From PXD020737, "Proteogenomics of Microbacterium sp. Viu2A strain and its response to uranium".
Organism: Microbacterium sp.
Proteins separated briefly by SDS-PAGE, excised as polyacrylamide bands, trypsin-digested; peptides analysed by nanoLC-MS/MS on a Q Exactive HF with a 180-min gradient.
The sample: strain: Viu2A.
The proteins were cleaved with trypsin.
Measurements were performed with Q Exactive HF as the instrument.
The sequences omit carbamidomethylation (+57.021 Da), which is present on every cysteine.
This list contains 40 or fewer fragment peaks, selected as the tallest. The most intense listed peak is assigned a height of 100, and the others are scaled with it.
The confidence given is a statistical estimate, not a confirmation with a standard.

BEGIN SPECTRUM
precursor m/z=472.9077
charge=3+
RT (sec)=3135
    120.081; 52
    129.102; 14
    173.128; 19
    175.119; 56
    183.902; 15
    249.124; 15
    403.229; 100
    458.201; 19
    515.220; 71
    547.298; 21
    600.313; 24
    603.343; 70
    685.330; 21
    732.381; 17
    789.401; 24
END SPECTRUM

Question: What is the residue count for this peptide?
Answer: Length: 13 residues.

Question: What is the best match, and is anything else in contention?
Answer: GREDGIGESLIDR
Estimated confidence: confident, 99%
Other candidates: none

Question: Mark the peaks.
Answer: 175.119 [y1 +R]; 403.229 [y3 +ID]; 603.343 [y5 +SL]; 732.381 [y6 +E]; 789.401 [y7 +G]; 458.201 [b4]; 515.220 [b5 +G]; 685.330 [b7 +IG]

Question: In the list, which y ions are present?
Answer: y1, y3, y5, y6 and y7.

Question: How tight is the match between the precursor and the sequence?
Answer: Against the calculated m/z of 472.9074, the error is +0.6 ppm.

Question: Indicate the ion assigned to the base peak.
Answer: For m/z 403.229, the assignment is y3: the last 3 residues (IDR), charge 1+.